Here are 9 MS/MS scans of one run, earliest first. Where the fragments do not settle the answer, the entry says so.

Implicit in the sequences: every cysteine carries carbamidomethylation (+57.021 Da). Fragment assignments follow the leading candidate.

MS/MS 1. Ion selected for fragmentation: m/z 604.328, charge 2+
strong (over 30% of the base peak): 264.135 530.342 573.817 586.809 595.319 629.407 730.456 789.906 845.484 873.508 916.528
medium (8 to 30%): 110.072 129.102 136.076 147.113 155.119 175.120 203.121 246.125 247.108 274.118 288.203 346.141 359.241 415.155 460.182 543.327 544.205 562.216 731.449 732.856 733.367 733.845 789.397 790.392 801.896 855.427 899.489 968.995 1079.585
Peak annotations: 175.120 = y1 +R, 288.203 = y2 +L, 359.241 = y3 +A, 530.342 = y4 +K[Carbamyl], 629.407 = y5 +V, 730.456 = y6 +T, 845.484 = y7 +D, 916.528 = y8 +A, 1079.585 = y9 +Y, 899.489 = y8-NH3, 274.118 = b2-H2O, 346.141 = b3-NH3, 460.182 = b4-H2O, 562.216 = b5-NH3, 264.135 = a2, 595.319 = p-H2O^2, 136.076 = Y immonium
Shortlist: {"QYADTVK[Carbamyl]ALR": 0.90}
Elemental formula: C52H86N16O17
Protein's organism: Homo sapiens

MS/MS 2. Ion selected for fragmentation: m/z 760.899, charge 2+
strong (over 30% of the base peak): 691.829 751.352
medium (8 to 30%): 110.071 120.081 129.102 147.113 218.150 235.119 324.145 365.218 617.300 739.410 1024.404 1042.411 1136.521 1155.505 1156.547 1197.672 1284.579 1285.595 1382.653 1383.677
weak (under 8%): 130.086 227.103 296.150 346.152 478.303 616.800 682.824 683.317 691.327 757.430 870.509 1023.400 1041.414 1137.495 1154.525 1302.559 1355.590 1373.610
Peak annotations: 757.430 = y7, 870.509 = y8 +L, 1197.672 = y12, 324.145 = b2 +HW, 739.410 = y7-H2O, 296.150 = a2, 110.071 = H immonium
Shortlist: {"HWGGNVLGPK[Carbamyl]SVAR": 0.35}

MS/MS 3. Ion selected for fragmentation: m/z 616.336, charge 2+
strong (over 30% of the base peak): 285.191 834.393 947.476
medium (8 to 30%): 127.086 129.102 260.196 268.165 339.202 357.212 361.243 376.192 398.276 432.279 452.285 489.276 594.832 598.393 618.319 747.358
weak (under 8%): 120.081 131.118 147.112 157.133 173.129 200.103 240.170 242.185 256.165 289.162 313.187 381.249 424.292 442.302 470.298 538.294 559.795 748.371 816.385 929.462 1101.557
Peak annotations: 289.162 = y3 +GGR, 376.192 = y4 +S, 489.276 = y5 +L, 618.319 = y6 +E, 747.358 = y7 +E, 834.393 = y8 +S, 947.476 = y9 +L, 559.795 = y10^2 +K[Carbamyl], 285.191 = b2 +LK[Carbamyl], 398.276 = b3 +L, 816.385 = y8-H2O, 929.462 = y9-H2O, 1101.557 = y10-NH3, 268.165 = b2-NH3, 381.249 = b3-NH3
Shortlist: {"LK[Carbamyl]LSEELSGGR": 0.85}
Elemental formula: C51H90N16O19
Protein's organism: Homo sapiens

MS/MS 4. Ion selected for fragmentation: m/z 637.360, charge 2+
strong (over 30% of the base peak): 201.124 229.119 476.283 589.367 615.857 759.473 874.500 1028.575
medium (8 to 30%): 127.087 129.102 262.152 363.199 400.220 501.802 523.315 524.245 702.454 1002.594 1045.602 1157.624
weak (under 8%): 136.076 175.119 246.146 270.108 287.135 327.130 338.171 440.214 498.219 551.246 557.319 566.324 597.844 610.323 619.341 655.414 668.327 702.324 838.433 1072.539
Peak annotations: 175.119 = y1 +R, 262.152 = y2 +S, 363.199 = y3 +T, 476.283 = y4 +L, 589.367 = y5 +I, 702.454 = y6 +L, 759.473 = y7 +G, 874.500 = y8 +D, 1045.602 = y9 +K[Carbamyl], 229.119 = b2 +VE, 400.220 = b3 +K[Carbamyl], 1028.575 = y9-NH3, 1157.624 = y10-NH3, 498.219 = b4-NH3, 668.327 = b6-NH3, 201.124 = a2, 287.135 = K[Carbamyl]D internal
Shortlist: {"VEK[Carbamyl]DGLILTSR": 0.55, "[Carbamyl]-VEKDGLILTSR": 0.30}
These differ only in where the modification sits.
Protein's organism: Homo sapiens

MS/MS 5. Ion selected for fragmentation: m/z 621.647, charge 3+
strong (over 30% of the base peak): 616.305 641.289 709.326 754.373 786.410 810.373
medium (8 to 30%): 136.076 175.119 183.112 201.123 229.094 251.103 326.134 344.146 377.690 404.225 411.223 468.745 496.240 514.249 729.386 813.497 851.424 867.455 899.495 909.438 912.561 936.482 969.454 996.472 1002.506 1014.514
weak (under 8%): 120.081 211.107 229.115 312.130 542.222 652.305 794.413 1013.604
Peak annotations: 175.119 = y1 +R, 652.305 = y5, 709.326 = y6 +G, 810.373 = y7 +T, 909.438 = y8 +V, 996.472 = y9 +S, 312.130 = b3 +HSS, 542.222 = b5 +TE, 641.289 = b6 +V, 754.373 = b7 +L, 377.690 = b7^2, 867.455 = b8 +L, 936.482 = b9-H2O, 468.745 = b9-H2O^2, 136.076 = Y immonium
Shortlist: {"HSSTEVLLSVTGEQYGR": 0.99}
Elemental formula: C79H127N23O29
Protein's organism: Homo sapiens

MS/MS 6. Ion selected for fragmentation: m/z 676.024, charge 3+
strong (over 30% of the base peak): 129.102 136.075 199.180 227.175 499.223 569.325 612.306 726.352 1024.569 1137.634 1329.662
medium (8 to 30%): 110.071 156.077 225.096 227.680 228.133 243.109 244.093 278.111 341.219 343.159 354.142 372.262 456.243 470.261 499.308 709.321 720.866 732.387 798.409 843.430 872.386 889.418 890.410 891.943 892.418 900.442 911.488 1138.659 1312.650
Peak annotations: 156.077 = y1 +H, 243.109 = y2 +S, 499.223 = y5 +GAQ, 612.306 = y6 +L, 726.352 = y7 +N, 889.418 = y8 +Y, 1329.662 = y12, 843.430 = y15^2 +EVK, 900.442 = y16^2 +N, 227.175 = b2 +II, 341.219 = b3 +N, 470.261 = b4 +E, 569.325 = b5 +V, 1024.569 = b9, 1137.634 = b10 +I, 225.096 = y2-H2O, 354.142 = y3-NH3, 709.321 = y7-NH3, 872.386 = y8-NH3, 720.866 = y13-NH3^2, 891.943 = y16-NH3^2, 199.180 = a2, 228.133 = IN internal, 244.093 = NE internal, 278.111 = YN internal, 343.159 = NEV internal, 456.243 = INEV internal, 110.071 = H immonium, 136.075 = Y immonium
Shortlist: {"IINEVKPTEIYNLGAQSH": 0.99}
Elemental formula: C90H144N24O29
Protein's organism: Homo sapiens

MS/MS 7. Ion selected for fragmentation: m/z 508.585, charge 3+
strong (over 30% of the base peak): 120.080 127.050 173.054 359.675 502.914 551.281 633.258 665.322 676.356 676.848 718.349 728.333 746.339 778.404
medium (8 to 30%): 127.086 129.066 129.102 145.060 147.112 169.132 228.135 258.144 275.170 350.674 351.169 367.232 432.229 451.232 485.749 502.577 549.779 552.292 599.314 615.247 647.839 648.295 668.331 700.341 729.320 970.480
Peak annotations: -
Shortlist: unknown

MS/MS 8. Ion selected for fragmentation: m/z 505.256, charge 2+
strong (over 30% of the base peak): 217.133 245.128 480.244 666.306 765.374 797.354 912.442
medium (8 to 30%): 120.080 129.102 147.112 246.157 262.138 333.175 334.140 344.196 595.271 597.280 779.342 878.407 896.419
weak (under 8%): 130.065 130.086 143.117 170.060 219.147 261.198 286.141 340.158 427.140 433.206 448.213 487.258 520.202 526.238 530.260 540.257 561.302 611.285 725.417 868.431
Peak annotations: 147.112 = y1 +K, 262.138 = y2 +D, 333.175 = y3 +A, 480.244 = y4 +F, 595.271 = y5 +D, 666.306 = y6 +A, 765.374 = y7 +V, 912.442 = y8 +F, 245.128 = b2 +PF, 344.196 = b3 +V, 530.260 = b5 +AD, 129.102 = y1-H2O, 130.086 = y1-NH3, 448.213 = y8-NH3^2, 217.133 = a2, 286.141 = VAD internal, 334.140 = ADF internal, 433.206 = FVAD internal, 120.080 = F immonium
Shortlist: {"PFVADFADK": 0.99}
Elemental formula: C48H68N10O14
Protein's organism: Homo sapiens

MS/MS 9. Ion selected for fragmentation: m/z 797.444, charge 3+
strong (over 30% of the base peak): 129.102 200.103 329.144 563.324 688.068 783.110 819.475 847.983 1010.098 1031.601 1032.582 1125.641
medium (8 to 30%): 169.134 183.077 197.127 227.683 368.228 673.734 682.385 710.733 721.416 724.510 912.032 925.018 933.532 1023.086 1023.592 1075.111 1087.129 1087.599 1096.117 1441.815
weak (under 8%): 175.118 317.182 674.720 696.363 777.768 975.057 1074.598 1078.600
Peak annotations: 175.118 = y1 +R, 724.510 = y6, 1125.641 = y10, 563.324 = y10^2, 1441.815 = y13 +STK, 721.416 = y13^2, 819.475 = y15^2 +PV, 847.983 = y16^2 +G, 933.532 = y17^2 +K[Carbamyl], 1031.601 = y19^2 +PV, 688.068 = y19^3, 1096.117 = y20^2 +E, 200.103 = b2 +AQ, 329.144 = b3 +E, 696.363 = b6 +PVK[Carbamyl], 925.018 = y17-NH3^2, 1023.086 = y19-NH3^2, 1087.599 = y20-NH3^2, 183.077 = b2-NH3, 169.134 = PV-CO internal, 197.127 = PV internal, 317.182 = STK internal, 368.228 = PVK[Carbamyl] internal, 1023.592 = y19-NH3^2 13C
Shortlist: {"AQEPVK[Carbamyl]GPVSTKPGSCPIILIR": 0.35}

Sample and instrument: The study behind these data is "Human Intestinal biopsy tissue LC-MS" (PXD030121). The sample was prepared from Homo sapiens. The sample: material: colon biopsy tissue; clinical group: severe ulcerative colitis; treatment: none (no infliximab history). The protease used was trypsin. Precursors were fragmented using HCD; instrument: Orbitrap Exploris 480.